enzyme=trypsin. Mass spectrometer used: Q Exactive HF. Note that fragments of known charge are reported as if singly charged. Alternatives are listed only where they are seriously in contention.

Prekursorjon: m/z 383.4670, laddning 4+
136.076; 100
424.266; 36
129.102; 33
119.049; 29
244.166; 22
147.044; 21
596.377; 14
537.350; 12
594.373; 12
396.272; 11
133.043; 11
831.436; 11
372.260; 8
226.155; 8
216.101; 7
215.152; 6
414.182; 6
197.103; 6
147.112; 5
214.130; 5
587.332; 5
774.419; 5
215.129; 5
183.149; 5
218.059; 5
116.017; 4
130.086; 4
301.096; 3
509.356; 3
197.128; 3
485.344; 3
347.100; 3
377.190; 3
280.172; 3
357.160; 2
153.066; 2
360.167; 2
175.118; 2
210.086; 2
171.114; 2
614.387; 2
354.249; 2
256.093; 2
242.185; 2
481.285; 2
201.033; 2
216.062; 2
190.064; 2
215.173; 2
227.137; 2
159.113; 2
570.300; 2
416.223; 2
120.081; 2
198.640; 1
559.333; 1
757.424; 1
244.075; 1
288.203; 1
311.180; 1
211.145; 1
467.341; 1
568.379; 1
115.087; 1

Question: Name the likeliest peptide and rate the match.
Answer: YGRPLLGC[+57.0215]T[+27.9949]IKPK 90%

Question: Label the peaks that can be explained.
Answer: 129.102 = y1-H2O; 130.086 = y1-NH3; 133.043 = C(cam) immonium; 136.076 = Y immonium; 147.112 = y1; 171.114 = internal LG; 183.149 = internal PL-CO; 190.064 = internal GC[+57.0215]-CO; 211.145 = internal PL; 214.130 = internal GR; 218.059 = internal GC[+57.0215]; 226.155 = y2-H2O; 227.137 = y2-NH3; 242.185 = internal IK; 244.166 = y2; 311.180 = internal GRP; 347.100 = internal GC[+57.0215]T[+27.9949]; 354.249 = y3-H2O; 360.167 = b3-NH3; 372.260 = y3; 377.190 = b3; 416.223 = y7^2; 424.266 = internal GRPL; 485.344 = y4; 559.333 = a5; 570.300 = b5-NH3; 587.332 = b5; 596.377 = y5-H2O; 614.387 = y5; 774.419 = y6; 831.436 = y7